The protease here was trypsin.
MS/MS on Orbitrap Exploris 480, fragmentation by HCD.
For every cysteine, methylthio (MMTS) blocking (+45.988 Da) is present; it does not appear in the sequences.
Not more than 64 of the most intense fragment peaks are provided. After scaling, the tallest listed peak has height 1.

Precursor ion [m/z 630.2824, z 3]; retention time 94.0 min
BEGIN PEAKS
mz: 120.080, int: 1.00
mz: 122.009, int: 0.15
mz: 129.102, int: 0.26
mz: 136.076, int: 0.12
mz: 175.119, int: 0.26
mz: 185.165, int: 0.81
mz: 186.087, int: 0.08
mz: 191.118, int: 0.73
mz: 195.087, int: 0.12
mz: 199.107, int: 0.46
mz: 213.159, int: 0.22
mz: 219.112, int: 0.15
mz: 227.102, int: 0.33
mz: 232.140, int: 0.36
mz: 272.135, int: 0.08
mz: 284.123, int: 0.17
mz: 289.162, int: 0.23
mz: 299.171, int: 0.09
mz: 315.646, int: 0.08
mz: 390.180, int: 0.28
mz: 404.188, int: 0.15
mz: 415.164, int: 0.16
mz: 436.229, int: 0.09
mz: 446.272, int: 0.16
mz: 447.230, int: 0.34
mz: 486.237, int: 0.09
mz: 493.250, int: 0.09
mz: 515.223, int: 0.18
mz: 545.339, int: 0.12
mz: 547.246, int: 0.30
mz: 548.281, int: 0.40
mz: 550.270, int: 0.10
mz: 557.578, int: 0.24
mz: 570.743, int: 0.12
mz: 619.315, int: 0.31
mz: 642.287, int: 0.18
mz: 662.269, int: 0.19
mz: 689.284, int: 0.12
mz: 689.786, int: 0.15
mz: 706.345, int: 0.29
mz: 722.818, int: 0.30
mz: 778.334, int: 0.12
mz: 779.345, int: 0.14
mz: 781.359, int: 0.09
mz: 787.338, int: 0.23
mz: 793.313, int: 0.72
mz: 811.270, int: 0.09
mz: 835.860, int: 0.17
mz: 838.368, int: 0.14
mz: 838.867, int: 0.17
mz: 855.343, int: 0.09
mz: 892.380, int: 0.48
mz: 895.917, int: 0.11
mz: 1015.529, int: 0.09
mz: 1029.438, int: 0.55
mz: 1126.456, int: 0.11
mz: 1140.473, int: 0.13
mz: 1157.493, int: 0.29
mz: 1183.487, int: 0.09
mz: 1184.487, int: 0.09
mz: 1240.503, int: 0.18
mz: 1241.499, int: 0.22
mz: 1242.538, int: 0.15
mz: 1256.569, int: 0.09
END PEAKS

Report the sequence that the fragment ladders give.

The precursor ion (m/z 630.2824, charge 3+) has a neutral mass of 1887.825 Da.

y ladder, read from the C-terminal end, beginning with water plus a proton (19.018):
y1 175.119: +156.101 = R
y2 289.162: +114.043 = N
y4 547.246: +258.084 = maybe E + E
y5 662.269: +115.023 = D
y6 793.313: +131.044 = M
y7 892.380: +99.067 = V
y8 1029.438: +137.058 = H
y9 1157.493: +128.055 = Q
y10 1256.569: +99.076 = V
The gap from the last y ion to the whole peptide (MH+) is 632.26, which corresponds to an unresolved gap

Putting the steps together: [632.26 Da]VQHVMD[258.084 Da]NR. This is not a full sequence.

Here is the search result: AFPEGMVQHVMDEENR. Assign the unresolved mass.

Gap 632.26 -> AFPEGM (632.263)
Gap 258.084 -> EE (258.085)
The peptide's calculated mass is 1887.824 Da.

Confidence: 99%
Marked peaks: y1 = 175.119 | y2 = 289.162 | y4 = 547.246 | y5 = 662.269 | y6 = 793.313 | y7 = 892.380 | y8 = 1029.438 | y8^2+ = 515.223 | y9 = 1157.493 | y10 = 1256.569 | y12^2+ = 722.818 | y13^2+ = 787.338 | y14^2+ = 835.860 | y14^3+ = 557.578 | b2 = 219.112 | y2-NH3 = 272.135 | y9-NH3 = 1140.473 | y9-NH3^2+ = 570.743 | y13-H2O^2+ = 778.334 | a2 = 191.118 | int PE-CO = 199.107 | int PE = 227.102 | int PEG = 284.123 | int PEGM = 415.164 | int PEGMVQ = 642.287 | immonium F = 120.080
Likely interfering peptide: VLGQLHGGPSSCSATGTNR (3+), giving b2 = 213.159 | y4 = 447.230 | y5 = 548.281 | y6 = 619.315 | y7 = 706.345 | y8 = 855.343 | y11 = 1126.456 | y12 = 1183.487 | y13 = 1240.503